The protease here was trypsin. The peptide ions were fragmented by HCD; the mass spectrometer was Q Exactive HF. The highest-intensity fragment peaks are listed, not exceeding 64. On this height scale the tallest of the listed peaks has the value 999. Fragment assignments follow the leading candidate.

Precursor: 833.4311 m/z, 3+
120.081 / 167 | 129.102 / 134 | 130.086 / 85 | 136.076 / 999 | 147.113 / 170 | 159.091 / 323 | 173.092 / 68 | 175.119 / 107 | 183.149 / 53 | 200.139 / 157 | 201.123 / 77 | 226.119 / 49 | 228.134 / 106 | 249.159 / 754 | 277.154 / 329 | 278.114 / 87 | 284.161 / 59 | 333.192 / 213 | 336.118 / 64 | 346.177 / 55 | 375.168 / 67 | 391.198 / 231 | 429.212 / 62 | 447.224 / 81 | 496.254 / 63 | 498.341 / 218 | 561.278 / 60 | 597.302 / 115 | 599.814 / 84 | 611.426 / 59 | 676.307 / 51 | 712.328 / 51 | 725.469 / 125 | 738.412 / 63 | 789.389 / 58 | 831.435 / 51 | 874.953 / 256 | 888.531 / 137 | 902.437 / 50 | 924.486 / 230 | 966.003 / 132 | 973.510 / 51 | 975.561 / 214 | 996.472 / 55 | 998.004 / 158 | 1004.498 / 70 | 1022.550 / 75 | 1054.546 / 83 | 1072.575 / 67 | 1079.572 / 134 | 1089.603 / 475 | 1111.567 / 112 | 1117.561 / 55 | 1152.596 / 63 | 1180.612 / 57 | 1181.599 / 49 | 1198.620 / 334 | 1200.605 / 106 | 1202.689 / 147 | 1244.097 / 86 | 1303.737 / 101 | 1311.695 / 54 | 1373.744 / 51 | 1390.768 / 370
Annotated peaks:
* 147.113 = y1+
* 333.192 = y2+
* 496.254 = y3+
* 597.302 = y4+
* 712.328 = y5+
* 996.472 = y8+
* 831.435 = y14++
* 874.953 = y15++
* 924.486 = y16++
* 998.004 = y17++
* 1054.546 = y18++
* 1111.567 = y19++
* 277.154 = b2+
* 391.198 = b3+
* 129.102 = y1-H2O+
* 130.086 = y1-NH3+
* 966.003 = y17-CH4SO++
* 1022.550 = y18-CH4SO++
* 1079.572 = y19-CH4SO++
* 249.159 = a2+
* 200.139 = internal NL-CO
* 228.134 = internal NL
* 278.114 = internal YN
* 375.168 = internal NLM(+15.99)
* 447.224 = internal LM(+15.99)VS
* 136.076 = imm(Y)
* 159.091 = imm(W)
Putative peptide: IYNLM(+15.99)VSADRPLINGIDTYWK
How sure: secure, 99%
Mods: oxidation on M5; Formula: C114H176N28O33S; Calculated monoisotopic mass: 2497.2675 Da; Backbone bonds with an ion: 12 of 20; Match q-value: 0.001; Residues whose order the peaks leave open: I1-Y2, A8-I13, N14-I16